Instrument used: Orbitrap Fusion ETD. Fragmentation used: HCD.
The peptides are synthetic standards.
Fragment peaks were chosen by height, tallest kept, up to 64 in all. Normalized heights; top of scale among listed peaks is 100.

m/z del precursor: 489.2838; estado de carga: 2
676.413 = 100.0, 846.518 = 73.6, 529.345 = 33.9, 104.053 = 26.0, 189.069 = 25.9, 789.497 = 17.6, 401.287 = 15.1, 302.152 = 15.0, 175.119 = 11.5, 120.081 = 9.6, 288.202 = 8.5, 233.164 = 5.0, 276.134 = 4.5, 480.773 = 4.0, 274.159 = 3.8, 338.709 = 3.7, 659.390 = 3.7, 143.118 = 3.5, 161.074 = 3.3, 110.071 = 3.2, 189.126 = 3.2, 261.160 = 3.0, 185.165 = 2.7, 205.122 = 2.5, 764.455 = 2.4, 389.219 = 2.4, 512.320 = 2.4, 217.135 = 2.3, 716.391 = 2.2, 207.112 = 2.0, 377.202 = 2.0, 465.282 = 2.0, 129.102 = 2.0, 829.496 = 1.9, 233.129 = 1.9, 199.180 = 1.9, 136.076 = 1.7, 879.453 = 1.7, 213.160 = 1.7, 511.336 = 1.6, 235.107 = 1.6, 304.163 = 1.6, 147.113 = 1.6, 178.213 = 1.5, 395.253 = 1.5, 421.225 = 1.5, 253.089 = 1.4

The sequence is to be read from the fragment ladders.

Given a precursor m/z of 489.2838 and a charge of 2+, the neutral mass equals 976.553 Da.

In the y series, reading runs from the C-terminus and begins at water plus a proton (19.018):
y1 175.119: +156.101 = R
y2 288.202: +113.083 = L/I
y3 401.287: +113.085 = L/I
y4 529.345: +128.058 = Q
y5 676.413: +147.068 = F
y6 789.497: +113.084 = L/I
y7 846.518: +57.021 = G
What remains between the final y ion and the whole peptide (MH+)? 131.04 = M

b series | from N-terminus | start H+ (1.007):
b2 189.069: +188.062 = a gap that may be G + M, or S + T (this step gives no order)
b3 302.152: +113.083 = L/I

Calculated mass 976.553 Da; matched peptide MGIFQLLR. The ladders do not distinguish L from I.

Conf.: 0.99
Peak labels:
m/z 104.053: imm M
m/z 120.081: imm F
m/z 161.074: a2
m/z 175.119: y1
m/z 189.069: b2
m/z 233.164: int IF-CO
m/z 261.160: int IF
m/z 274.159: a3
m/z 276.134: int FQ
m/z 288.202: y2
m/z 302.152: b3
m/z 338.709: y5^2+
m/z 389.219: int IFQ
m/z 395.253: y6^2+
m/z 401.287: y3
m/z 480.773: prec-NH3^2+
m/z 511.336: y4-H2O
m/z 512.320: y4-NH3
m/z 529.345: y4
m/z 659.390: y5-NH3
m/z 676.413: y5
m/z 789.497: y6
m/z 829.496: y7-NH3
m/z 846.518: y7